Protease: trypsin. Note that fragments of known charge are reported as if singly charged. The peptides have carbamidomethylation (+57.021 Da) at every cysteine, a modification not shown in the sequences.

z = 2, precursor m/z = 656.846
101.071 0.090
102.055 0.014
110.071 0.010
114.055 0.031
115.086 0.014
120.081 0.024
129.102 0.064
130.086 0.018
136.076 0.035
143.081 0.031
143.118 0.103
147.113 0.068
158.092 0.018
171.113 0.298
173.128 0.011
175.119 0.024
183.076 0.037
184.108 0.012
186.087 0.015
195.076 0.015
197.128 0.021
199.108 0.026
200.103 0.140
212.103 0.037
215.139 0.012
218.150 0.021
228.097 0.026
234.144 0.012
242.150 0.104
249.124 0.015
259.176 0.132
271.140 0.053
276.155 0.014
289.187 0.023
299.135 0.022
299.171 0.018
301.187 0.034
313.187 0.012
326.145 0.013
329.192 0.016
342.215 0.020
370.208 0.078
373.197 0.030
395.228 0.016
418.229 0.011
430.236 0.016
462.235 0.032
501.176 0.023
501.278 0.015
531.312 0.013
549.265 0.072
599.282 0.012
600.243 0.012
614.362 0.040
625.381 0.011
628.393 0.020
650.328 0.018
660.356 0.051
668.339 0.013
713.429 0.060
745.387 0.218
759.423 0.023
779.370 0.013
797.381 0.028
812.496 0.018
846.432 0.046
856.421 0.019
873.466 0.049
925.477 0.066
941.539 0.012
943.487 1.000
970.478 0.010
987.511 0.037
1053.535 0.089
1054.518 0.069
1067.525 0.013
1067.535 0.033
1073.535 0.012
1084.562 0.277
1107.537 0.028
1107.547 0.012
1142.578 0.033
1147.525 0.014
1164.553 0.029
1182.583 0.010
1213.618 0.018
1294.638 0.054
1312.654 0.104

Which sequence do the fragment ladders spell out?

Precursor m/z = 656.846, charge = 2+, neutral mass = 1311.677 Da.

y ions: C-terminus first, starting mass water plus a proton (19.018):
y1 147.113: +128.095 = K
y2 276.155: +129.042 = E
y3 462.235: +186.080 = W
y4 549.265: +87.030 = S
y6 745.387: +196.122 = possibly P + V (order not shown)
y7 846.432: +101.045 = T
y8 943.487: +97.055 = P
y10 1142.578: +199.091 = possibly A + Q (order not shown)
y11 1213.618: +71.040 = A
From the last y ion up to MH+: 99.07 = V

b ladder, starting at 1.007 for a proton, read from the N-terminus:
b2 171.113: +170.106 = possibly A + V, or G + L/I (order not shown)
b3 242.150: +71.037 = A
b4 370.208: +128.058 = Q

These singly charged ions give only part of the sequence: VAAQPT[196.122]SWEK.

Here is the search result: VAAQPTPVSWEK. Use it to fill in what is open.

PV weighs 196.121, for the gap of 196.122.
The peptide's calculated mass is 1311.682 Da.

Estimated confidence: 99%
What each peak is: {"y8": 943.487, "b2": 171.113, "y6": 745.387, "int. AQ": 200.103, "b3": 242.150, "a2": 143.118, "Q immonium": 101.071, "y9-H2O": 1053.535, "b4": 370.208, "y4": 549.265, "y9-NH3": 1054.518, "y1": 147.113, "y8-H2O": 925.477, "y1-H2O": 129.102, "int. AAQ": 271.140, "y7": 846.432, "y10": 1142.578, "y3": 462.235, "int. AA": 143.081, "y6++": 373.197, "int. PT": 199.108, "int. PV": 197.128, "a4": 342.215, "y1-NH3": 130.086, "y11": 1213.618, "int. PTPV": 395.228, "y2": 276.155, "E immonium": 102.055, "int. AA-CO": 115.086, "int. PTPVSW": 668.339, "int. PVSWE": 599.282}